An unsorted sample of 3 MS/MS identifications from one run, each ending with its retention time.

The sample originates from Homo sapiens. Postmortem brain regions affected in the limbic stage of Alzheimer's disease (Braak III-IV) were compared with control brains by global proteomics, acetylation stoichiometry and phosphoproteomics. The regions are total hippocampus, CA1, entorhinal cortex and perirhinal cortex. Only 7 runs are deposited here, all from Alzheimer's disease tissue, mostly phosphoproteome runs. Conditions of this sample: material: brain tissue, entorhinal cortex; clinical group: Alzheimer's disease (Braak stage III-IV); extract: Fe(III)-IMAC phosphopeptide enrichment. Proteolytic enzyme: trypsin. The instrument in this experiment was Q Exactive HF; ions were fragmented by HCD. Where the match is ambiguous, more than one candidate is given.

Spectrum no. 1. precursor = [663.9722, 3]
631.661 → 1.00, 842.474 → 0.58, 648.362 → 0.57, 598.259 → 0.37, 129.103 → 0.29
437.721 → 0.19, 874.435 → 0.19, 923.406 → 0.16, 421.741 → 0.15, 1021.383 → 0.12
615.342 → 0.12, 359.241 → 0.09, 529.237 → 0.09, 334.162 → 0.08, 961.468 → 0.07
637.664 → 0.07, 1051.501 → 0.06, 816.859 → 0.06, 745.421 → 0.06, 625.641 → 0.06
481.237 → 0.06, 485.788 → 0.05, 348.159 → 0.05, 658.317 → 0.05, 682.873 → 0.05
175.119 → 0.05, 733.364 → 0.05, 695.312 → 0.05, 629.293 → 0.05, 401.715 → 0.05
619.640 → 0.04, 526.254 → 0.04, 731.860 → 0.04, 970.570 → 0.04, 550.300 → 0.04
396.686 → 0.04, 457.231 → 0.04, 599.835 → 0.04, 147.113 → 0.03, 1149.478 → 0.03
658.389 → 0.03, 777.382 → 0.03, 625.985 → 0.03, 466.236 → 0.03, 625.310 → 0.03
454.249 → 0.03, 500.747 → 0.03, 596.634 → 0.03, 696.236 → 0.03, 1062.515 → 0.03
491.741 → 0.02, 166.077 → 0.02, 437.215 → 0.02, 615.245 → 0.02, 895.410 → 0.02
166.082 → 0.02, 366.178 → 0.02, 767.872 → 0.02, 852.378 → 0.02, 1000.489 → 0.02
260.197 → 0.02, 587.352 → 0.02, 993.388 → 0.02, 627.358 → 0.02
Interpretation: LDHALNS(+79.97)PTSPC(+57.02)EEVIK [high]
Peaks accounted for: y1-18 (129.103), y1 (147.113), y2 (260.197), b3 (366.178), b4 (437.215), y7^2 (437.721), b9-98^2 (466.236), y8^2 (481.237), b5 (550.300), b11-18^2 (598.259), internal-PC(+57.02)EEV (615.245), b7-98 (733.364), y6 (777.382), y7 (874.435), y8 (961.468), y9 (1062.515)
tR = 69.6 min

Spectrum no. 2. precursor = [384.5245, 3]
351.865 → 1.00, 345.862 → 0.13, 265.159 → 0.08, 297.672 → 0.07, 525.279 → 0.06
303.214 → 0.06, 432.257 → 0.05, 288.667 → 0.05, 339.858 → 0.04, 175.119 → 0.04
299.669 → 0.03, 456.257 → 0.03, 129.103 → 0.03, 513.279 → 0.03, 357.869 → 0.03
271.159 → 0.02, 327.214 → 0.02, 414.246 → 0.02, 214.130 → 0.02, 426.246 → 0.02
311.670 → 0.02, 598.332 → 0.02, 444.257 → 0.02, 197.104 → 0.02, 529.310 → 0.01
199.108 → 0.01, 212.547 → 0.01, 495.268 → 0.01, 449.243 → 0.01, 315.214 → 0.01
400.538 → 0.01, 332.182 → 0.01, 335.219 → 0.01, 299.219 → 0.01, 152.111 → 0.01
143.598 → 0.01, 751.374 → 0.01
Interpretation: GRIES(+79.97)PEKR [high]
Peaks accounted for: y2-17^2 (143.598), y2^2 (152.111), y1 (175.119), b2-17 (197.104), b2 (214.130), y4^2 (265.159), a3 (299.219), y5-98^2 (299.669), y2 (303.214), b6-98^2 (311.670), b3 (327.214), precursor-98^3 (351.865), y3-18 (414.246), y3 (432.257), b4 (456.257), b5-98 (525.279), y4 (529.310), y5-98 (598.332), b7-98 (751.374)
tR = 14.9 min

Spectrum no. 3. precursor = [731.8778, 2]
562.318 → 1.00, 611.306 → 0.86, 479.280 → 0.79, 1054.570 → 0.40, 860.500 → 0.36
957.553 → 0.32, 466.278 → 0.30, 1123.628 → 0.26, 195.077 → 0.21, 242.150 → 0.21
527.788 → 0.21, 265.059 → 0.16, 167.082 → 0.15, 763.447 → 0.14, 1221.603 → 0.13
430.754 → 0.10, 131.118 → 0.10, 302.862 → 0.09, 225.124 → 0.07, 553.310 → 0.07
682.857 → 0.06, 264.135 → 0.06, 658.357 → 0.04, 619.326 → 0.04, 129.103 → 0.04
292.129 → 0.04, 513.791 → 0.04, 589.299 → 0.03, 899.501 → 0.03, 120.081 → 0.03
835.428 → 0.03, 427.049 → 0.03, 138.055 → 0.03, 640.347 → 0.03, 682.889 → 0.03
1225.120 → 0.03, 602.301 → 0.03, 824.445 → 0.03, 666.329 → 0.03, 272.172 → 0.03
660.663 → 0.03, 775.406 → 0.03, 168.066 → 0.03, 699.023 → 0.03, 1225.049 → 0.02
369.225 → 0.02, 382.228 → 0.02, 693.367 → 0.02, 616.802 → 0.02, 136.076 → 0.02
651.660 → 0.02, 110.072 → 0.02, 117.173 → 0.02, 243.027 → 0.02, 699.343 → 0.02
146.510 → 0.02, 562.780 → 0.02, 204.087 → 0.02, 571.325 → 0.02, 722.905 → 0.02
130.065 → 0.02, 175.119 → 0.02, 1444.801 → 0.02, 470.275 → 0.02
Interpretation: LQPS(+79.97)PPPLSPPPR [high]
Peaks accounted for: y1 (175.119), b2-17 (225.124), b2 (242.150), internal-PS(+79.97) (265.059), y2 (272.172), y3 (369.225), y7^2 (382.228), y8^2 (430.754), y4 (466.278), y9-18^2 (470.275), y9^2 (479.280), y10-98^2 (513.791), y5 (553.310), y11-98^2 (562.318), y10^2 (562.780), y11-18^2 (602.301), y11^2 (611.306), y12-18^2 (666.329), precursor-98^2 (682.889), y7 (763.447), y8 (860.500), b9-98 (899.501), y9 (957.553), y11-98 (1123.628), y11 (1221.603)
tR = 78.8 min